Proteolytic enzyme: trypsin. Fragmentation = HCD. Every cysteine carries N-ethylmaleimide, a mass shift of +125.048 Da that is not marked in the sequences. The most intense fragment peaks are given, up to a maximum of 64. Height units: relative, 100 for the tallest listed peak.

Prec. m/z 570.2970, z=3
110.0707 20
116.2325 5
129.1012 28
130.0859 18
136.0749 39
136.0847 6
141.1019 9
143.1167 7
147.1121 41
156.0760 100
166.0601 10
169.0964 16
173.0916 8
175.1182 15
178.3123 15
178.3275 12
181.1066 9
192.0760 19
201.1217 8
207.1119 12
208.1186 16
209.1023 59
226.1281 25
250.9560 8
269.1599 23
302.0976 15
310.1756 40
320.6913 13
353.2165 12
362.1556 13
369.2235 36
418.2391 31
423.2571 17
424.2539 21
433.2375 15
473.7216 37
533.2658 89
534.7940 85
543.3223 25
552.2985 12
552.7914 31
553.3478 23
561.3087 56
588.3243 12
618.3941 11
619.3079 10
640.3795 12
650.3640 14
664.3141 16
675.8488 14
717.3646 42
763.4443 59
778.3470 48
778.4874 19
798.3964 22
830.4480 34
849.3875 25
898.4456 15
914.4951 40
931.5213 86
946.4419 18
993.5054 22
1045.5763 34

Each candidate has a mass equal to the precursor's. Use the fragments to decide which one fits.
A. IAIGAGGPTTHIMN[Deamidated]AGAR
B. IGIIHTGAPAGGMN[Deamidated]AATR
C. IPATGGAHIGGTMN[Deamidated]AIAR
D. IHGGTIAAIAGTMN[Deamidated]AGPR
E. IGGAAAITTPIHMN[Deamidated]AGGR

IGIIHTGAPAGGMN[Deamidated]AATR, candidate B.

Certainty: high
Fragment matches:
Imm-H: 110.07
a2: 143.12
y1: 175.12
y4: 418.24
y10(2+): 473.72
y5: 533.27
y6: 664.31
b16(2+): 717.36
b8: 763.44
y8: 778.35
y17(2+): 798.40
y9: 849.39
b10: 931.52
y10: 946.44
b12: 1045.58